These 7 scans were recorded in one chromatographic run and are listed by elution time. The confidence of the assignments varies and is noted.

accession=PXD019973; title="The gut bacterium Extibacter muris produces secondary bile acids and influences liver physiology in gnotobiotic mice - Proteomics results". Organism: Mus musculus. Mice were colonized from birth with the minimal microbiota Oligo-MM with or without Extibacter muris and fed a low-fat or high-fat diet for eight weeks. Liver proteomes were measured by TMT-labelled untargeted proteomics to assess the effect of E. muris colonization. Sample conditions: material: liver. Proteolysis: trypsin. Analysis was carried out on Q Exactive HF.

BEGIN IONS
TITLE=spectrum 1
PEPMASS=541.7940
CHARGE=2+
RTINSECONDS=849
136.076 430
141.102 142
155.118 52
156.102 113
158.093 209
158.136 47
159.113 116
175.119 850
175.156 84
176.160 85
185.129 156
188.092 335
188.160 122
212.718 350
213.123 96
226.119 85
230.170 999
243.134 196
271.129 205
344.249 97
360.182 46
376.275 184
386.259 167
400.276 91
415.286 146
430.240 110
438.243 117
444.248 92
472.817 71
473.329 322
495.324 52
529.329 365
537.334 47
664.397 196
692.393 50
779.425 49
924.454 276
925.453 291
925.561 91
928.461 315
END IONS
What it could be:
1) K[TMT6plex]GNYSER [moderate]
Fragment matches: 230.170: intact tag, 175.119: y1, 136.076: Y immonium, 529.329: b3, 158.093: y1-NH3, 664.397: a4, 415.286: b2, 692.393: b4, 779.425: b5

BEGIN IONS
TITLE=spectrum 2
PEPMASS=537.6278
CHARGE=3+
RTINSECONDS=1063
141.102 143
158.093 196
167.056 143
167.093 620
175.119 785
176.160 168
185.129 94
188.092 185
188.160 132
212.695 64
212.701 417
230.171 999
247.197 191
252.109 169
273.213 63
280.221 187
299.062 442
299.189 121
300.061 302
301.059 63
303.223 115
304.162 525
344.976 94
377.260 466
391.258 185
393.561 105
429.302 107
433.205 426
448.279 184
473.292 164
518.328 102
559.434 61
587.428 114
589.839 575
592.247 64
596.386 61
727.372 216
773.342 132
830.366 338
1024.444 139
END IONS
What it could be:
1) [TMT6plex]-K[TMT6plex]H[Carbamidomethyl]GGPADEER [moderate]
Fragment matches: 230.171: intact tag, 175.119: y1, 589.839: b7++, 304.162: y2, 433.205: y3, 830.366: y8, 158.093: y1-NH3, 391.258: b2++, 448.279: b4++, 1024.444: y9, 773.342: y7, 587.428: b1, 559.434: a1

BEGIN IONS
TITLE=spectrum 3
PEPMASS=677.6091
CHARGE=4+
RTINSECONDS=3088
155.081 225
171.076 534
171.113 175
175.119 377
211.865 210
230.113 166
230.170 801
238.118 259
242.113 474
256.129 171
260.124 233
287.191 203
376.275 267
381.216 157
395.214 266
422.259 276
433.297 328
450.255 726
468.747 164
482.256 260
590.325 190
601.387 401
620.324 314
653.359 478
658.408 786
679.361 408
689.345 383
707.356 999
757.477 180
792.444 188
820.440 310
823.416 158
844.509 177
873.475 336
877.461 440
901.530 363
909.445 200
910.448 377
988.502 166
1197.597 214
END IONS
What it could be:
1) [TMT6plex]-GYP[Oxidation]GSIGPTGAAGAP[Oxidation]GPHGSVGPAGK[TMT6plex] [moderate]
Fragment matches: 707.356: b5, 230.170: intact tag, 658.408: y5, 450.255: b2, 171.076: internal P[Oxidation]G, 653.359: y12++, 242.113: internal GAP[Oxidation], 877.461: b7, 679.361: a5, 601.387: y4, 689.345: b5-H2O, 901.530: y8, 433.297: y2, 620.324: b4, 820.440: b6, 422.259: a2, 376.275: y1, 238.118: internal GPT-H2O, 155.081: internal GP, 287.191: b1, 792.444: a6, 757.477: y6, 844.509: y7, 171.113: internal IG, 256.129: internal GPT, 230.113: internal TGA

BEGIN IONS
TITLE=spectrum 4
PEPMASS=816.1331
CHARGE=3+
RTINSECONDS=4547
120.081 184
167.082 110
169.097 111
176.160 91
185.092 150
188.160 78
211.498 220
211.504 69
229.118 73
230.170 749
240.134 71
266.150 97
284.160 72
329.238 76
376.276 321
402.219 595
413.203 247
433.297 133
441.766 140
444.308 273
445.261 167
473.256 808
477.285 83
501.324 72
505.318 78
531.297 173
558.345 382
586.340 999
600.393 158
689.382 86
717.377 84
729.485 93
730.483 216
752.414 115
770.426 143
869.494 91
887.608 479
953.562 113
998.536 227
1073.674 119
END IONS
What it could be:
1) [TMT6plex]-GDAIPSVEVFEGEPGK[TMT6plex]K[TMT6plex] [very strong]
Chemical formula: C102[13C]12H183N22[15N]3O33 | Error: +2.1 ppm | Share of listed intensity explained: 75% | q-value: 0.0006 | Source protein: Peroxiredoxin-5, mitochondrial (Prdx5, P99029) | Location: 55-71 | Residues whose order the peaks leave open: G1-D2, P5-S6, V9-E11, G12-E13, P14-K16
Fragment matches: 586.340: b4, 473.256: b3, 230.170: intact tag, 402.219: b2, 887.608: y4, 558.345: a4, 376.276: y1, 444.308: y4++, 413.203: internal PSVE, 998.536: b8, 120.081: F immonium, 445.261: a3, 185.092: internal PS, 770.426: b6, 1073.674: y6, 752.414: b6-H2O, 167.082: internal PS-H2O, 266.150: internal PSV-H2O, 869.494: b7, 229.118: internal VE, 284.160: internal PSV

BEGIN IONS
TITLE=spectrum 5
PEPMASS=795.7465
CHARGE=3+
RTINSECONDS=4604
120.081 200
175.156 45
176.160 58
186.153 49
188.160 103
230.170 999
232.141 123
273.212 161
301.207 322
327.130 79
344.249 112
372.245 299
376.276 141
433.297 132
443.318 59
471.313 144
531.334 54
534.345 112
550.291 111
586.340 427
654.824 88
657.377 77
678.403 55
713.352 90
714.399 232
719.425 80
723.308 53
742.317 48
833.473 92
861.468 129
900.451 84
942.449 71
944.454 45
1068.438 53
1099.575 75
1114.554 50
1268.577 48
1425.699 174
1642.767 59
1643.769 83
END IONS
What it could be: unidentified

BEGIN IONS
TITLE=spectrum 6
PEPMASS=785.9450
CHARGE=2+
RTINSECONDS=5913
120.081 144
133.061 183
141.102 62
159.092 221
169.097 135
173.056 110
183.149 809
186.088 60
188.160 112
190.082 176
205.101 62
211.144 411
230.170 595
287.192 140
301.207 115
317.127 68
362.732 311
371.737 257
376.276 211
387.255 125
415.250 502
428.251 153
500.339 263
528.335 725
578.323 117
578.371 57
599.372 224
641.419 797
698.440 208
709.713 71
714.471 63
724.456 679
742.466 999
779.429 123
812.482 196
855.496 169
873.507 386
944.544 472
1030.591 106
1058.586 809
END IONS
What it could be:
1) [TMT6plex]-GQILTMANPIIGN [very strong]
Chemical formula: C66[13C]4H120N17[15N]O20S | Error: +0.2 ppm | Share of listed intensity explained: 76% | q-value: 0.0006 | Source protein: Carbamoyl-phosphate synthase [ammonia], mitochondrial (Cps1, Q8C196) | Location: 91-103 | Residues whose order the peaks leave open: P9-I11
Fragment matches: 742.466: b5, 183.149: internal PI-CO, 1058.586: b8, 641.419: b4, 528.335: b3, 724.456: b5-H2O, 230.170: intact tag, 415.250: b2, 944.544: b7, 211.144: internal PI, 873.507: b6, 500.339: a3, 133.061: y1, 190.082: y2, 855.496: b6-H2O, 287.192: b1, 387.255: a2, 173.056: y2-NH3, 1030.591: a8, 317.127: internal MAN, 714.471: a5, 186.088: internal AN

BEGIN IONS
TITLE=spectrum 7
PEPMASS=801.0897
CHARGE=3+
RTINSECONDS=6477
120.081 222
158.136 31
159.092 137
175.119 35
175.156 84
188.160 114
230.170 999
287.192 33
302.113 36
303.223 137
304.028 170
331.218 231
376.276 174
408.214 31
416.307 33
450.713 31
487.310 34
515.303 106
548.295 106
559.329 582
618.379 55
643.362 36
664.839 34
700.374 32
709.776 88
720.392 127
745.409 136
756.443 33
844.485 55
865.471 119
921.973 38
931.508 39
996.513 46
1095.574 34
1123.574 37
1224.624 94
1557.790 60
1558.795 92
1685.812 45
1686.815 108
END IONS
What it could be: unknown